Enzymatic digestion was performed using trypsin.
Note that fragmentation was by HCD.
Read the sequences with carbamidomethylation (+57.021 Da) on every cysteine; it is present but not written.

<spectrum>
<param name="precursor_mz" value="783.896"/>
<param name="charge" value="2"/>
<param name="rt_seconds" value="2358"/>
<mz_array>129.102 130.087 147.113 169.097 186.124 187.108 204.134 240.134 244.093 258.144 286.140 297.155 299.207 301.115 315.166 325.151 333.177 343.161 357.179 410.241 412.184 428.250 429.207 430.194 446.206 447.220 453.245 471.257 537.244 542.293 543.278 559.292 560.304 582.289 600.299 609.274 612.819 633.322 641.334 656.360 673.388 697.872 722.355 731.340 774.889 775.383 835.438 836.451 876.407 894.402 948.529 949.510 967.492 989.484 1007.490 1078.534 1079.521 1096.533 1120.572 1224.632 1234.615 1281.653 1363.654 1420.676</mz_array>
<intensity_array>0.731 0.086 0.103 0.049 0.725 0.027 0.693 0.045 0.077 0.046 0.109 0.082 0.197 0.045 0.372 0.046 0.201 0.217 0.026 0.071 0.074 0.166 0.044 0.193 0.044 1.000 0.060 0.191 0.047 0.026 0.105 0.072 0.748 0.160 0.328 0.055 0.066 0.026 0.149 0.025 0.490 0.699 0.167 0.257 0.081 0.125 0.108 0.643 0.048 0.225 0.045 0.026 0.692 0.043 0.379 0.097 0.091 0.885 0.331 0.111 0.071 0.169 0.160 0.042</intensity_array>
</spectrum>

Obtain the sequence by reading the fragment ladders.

Given a precursor m/z of 783.896 and a charge of 2+, the neutral mass equals 1565.777 Da.

Starting from water plus a proton (19.018), the y series reads from the C-terminus:
y1 147.113: +128.095 = K
y2 204.134: +57.021 = G
y3 333.177: +129.043 = E
y4 447.220: +114.043 = N
y5 560.304: +113.084 = L/I
y6 673.388: +113.084 = L/I
y7 836.451: +163.063 = Y
y8 967.492: +131.041 = M
y9 1096.533: +129.041 = E
y10 1224.632: +128.099 = K
y11 1281.653: +57.021 = G
MH+ exceeds the last y ion by 285.13, corresponding to maybe E + R, or V + W; order not shown

b ladder (N-terminus first), start = proton (1.007):
b? 286.140: +285.133 = maybe E + R, or V + W; order not shown
b? 343.161: +57.021 = G
b? 471.257: +128.096 = K
b? 600.299: +129.042 = E
b? 731.340: +131.041 = M
b? 894.402: +163.062 = Y
b? 1007.490: +113.088 = L/I
b? 1120.572: +113.082 = L/I
b? 1234.615: +114.043 = N
b? 1363.654: +129.039 = E
b? 1420.676: +57.022 = G
Subtracting water and the last b ion from MH+: 128.10 = K

Putting the steps together: [285.133]GKEMYLLNEGK. This is not a full sequence. L stands for leucine or isoleucine, which have the same mass.

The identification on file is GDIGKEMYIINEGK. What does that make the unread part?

285.133 = GDI (calculated 285.132)
The whole peptide comes to 1565.776 Da, against 1565.777 measured.

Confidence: 0.99
Peak labels:
mz,ion
129.102,y1-H2O
130.087,y1-NH3
147.113,y1
186.124,y2-H2O
187.108,y2-NH3
204.134,y2
244.093,internal NE
258.144,a3
286.140,b3
299.207,internal IGK
301.115,internal NEG
315.166,y3-H2O
325.151,b4-H2O
333.177,y3
343.161,b4
357.179,internal INE
428.250,internal IGKE
429.207,y4-H2O
430.194,y4-NH3
446.206,internal GKEM
447.220,y4
453.245,b5-H2O
471.257,b5
542.293,y5-H2O
543.278,y5-NH3
560.304,y5
582.289,b6-H2O
600.299,b6
612.819,y10 2+
641.334,y11 2+
656.360,y6-NH3
673.388,y6
697.872,y12 2+
731.340,b7
774.889,p-H2O 2+
775.383,p-NH3 2+
836.451,y7
894.402,b8
967.492,y8
989.484,b9-H2O
1007.490,b9
1078.534,y9-H2O
1096.533,y9
1120.572,b10
1224.632,y10
1234.615,b11
1281.653,y11
1363.654,b12
1420.676,b13